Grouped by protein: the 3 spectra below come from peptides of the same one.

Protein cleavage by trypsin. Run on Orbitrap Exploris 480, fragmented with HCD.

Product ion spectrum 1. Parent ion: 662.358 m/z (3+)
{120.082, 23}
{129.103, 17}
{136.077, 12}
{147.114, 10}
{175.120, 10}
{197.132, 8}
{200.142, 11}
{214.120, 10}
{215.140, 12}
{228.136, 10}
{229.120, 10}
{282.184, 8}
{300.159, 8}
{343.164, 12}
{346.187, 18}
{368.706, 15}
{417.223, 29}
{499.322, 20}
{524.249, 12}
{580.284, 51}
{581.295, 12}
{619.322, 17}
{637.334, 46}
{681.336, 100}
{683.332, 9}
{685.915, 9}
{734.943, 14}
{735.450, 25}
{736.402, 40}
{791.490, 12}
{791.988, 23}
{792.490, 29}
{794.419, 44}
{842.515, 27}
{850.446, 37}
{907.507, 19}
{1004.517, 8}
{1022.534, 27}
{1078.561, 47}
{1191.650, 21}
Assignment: HEGISIVNLDLLTYAGNR
Conf.: 99%
Peak annotations:
- 136.077: immonium Y
- 175.120: y1
- 200.142: NL-CO internal
- 214.120: VN internal
- 215.140: LT internal
- 228.136: NL internal
- 229.120: LD internal
- 300.159: EGI internal
- 343.164: NLD internal
- 346.187: y3
- 368.706: b7++
- 417.223: y4
- 524.249: b5
- 580.284: y5
- 619.322: b6-H2O
- 637.334: b6
- 681.336: y6
- 736.402: b7
- 794.419: y7
- 850.446: b8
- 907.507: y8
- 1004.517: y9-H2O
- 1022.534: y9
- 1078.561: b10
- 1191.650: b11

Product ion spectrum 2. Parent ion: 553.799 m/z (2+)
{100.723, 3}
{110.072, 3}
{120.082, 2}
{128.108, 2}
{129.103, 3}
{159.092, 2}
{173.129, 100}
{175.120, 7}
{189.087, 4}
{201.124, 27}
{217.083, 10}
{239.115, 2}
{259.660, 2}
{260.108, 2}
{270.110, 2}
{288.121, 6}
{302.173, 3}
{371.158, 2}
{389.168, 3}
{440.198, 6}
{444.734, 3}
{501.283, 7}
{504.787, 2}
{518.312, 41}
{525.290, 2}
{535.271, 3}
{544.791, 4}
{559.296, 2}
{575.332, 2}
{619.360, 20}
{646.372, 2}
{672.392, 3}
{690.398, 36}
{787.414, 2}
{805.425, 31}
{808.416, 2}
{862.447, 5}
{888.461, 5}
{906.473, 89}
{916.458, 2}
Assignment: SITDATPFVR
Conf.: 99%
Peak annotations:
- 120.082: immonium F
- 173.129: a2
- 175.120: y1
- 189.087: TD-CO internal
- 201.124: b2
- 217.083: TD internal
- 270.110: TDA-H2O internal
- 288.121: TDA internal
- 302.173: b3
- 389.168: TDAT internal
- 444.734: y8-H2O++
- 501.283: y4-NH3
- 518.312: y4
- 544.791: p-H2O++
- 619.360: y5
- 672.392: y6-H2O
- 690.398: y6
- 787.414: y7-H2O
- 805.425: y7
- 888.461: y8-H2O
- 906.473: y8

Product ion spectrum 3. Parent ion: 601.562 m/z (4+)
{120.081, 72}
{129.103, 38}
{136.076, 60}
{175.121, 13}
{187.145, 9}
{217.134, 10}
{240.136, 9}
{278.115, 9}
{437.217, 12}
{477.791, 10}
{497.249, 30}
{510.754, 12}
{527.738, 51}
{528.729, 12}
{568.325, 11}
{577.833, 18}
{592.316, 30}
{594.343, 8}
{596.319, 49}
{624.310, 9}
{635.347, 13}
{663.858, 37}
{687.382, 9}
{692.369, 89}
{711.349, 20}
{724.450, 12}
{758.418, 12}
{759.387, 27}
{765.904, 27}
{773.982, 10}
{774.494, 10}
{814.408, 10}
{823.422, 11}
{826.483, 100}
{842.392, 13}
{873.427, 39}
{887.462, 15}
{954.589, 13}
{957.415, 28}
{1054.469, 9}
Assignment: GRPGEVYNFGGDAEKPNIEVVR
Conf.: 99%
Peak annotations:
- 120.081: immonium F
- 136.076: immonium Y
- 175.121: y1
- 278.115: YN internal
- 437.217: b8++
- 477.791: y8++
- 497.249: b5
- 510.754: b9++
- 568.325: a6
- 577.833: y10++
- 596.319: b6
- 635.347: y11++
- 663.858: y12++
- 692.369: y13++
- 759.387: b7
- 765.904: y14++
- 814.408: y15-NH3++
- 826.483: y7
- 873.427: b8
Likely also present: FPDMSQAYSR (2+, m/z 601.27): y5 624.310, y6 711.349, y7 842.392, y8 957.415, y9 1054.469

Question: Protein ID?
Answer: dTDP-glucose 4,6-dehydratase (rfbB, A0A4P6HLP5, Solidesulfovibrio carbinolicus).

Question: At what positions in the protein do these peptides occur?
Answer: HEGISIVNLDLLTYAGNR (24-41), SITDATPFVR (93-102), GRPGEVYNFGGDAEKPNIEVVR (236-257).

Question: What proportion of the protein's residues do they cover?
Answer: Out of 340 residues, 50; that is 15%.